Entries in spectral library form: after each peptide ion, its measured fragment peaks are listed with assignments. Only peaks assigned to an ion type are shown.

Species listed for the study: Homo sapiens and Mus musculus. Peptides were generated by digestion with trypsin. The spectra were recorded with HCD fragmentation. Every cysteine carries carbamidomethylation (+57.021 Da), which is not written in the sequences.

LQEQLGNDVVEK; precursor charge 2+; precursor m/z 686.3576
> 129.1024 29.83 (y1-H2O+)
> 130.0863 12.62 (y1-NH3+)
> 147.1126 22.48 (y1+)
> 225.1225 21.19 (b2-NH3+)
> 242.1497 73.07 (b2+)
> 258.1450 16.49 (y2-H2O+)
> 276.1552 15.32 (y2+)
> 371.1919 19.44 (b3+)
> 375.2235 16.50 (y3+)
> 620.8076 21.42 (y11-H2O++)
> 760.3852 79.83 (y7+)
> 873.4625 54.42 (y8+)
> 984.5010 29.83 (y9-NH3+)
> 1001.5243 22.93 (y9+)
> 1112.5493 20.13 (y10-H2O+)
> 1130.5673 100.00 (y10+)
> 1241.6047 12.51 (y11-NH3+)
Confidence: 99%

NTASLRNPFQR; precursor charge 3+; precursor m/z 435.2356
> 120.0807 78.55 (imm F)
> 158.0927 17.37 (y1-NH3+)
> 175.1201 50.26 (y1+)
> 188.1037 25.57 (a2+)
> 216.0986 18.78 (b2+)
> 274.1530 13.04 (y4++)
> 322.1823 27.21 (b6++)
> 509.2828 100.00 (y8++)
> 544.8018 84.48 (y9++)
> 547.2966 24.47 (y4+)
> 595.3256 44.14 (y10++)
Confidence: 90%